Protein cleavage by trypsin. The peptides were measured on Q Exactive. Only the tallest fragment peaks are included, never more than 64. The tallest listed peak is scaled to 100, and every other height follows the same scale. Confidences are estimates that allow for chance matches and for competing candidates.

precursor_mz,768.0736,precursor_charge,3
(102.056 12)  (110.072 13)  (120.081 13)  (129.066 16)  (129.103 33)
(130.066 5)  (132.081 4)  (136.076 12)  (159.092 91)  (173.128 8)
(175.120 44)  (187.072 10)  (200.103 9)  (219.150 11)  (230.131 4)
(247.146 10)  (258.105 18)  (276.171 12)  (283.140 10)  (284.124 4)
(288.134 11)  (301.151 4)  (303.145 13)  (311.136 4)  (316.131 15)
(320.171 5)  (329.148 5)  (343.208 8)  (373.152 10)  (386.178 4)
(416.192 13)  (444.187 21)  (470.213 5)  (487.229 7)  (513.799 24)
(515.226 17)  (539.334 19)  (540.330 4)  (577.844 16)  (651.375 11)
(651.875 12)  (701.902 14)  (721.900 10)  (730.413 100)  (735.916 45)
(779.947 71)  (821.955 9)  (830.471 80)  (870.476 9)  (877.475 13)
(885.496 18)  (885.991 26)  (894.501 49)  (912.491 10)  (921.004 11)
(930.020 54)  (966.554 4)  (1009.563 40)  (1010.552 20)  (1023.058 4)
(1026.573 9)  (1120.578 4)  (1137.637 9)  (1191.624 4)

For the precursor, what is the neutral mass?
The expression (m/z − 1.00728) × 3 evaluates to 2301.199 Da.

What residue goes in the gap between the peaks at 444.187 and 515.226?
The peaks are 71.039 apart, matching alanine (A) with residue mass 71.037.

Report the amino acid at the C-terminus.
It is arginine (R).

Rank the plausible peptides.
AGEWAQTVGTFKPAYRPVPAR
Reliability: 99%

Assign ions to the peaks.
mz,ion
102.056,imm E
120.081,imm F
129.066,b2
136.076,imm Y
159.092,imm W
175.120,y1
187.072,int. GE
200.103,int. AQ
276.171,int. FK
283.140,int. AQT-H2O
288.134,int. EW-CO
301.151,int. AQT
316.131,int. EW
320.171,int. YR
343.208,y3
373.152,int. GEW
416.192,a4
444.187,b4
487.229,a5
513.799,y9++
515.226,b5
539.334,y5
577.844,y10++
651.375,y11++
651.875,y11++ 13C
701.902,y12++
721.900,y13-NH3++
730.413,y13++
779.947,y14++
821.955,y15-NH3++
830.471,y15++
885.496,y16-H2O++
885.991,y16-NH3++
894.501,y16++
930.020,y17++
1009.563,y9-NH3
1023.058,y18++

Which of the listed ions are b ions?
b2, b4 and b5.

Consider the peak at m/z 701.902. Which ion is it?
That peak, m/z 701.902, is y12++: the last 12 residues (TFKPAYRPVPAR), charge 2+.

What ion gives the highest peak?
m/z 730.413: y13++, the last 13 residues (GTFKPAYRPVPAR), charge 2+.

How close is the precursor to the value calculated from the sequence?
The deviation from the calculated m/z of 768.0746 is -1.2 ppm.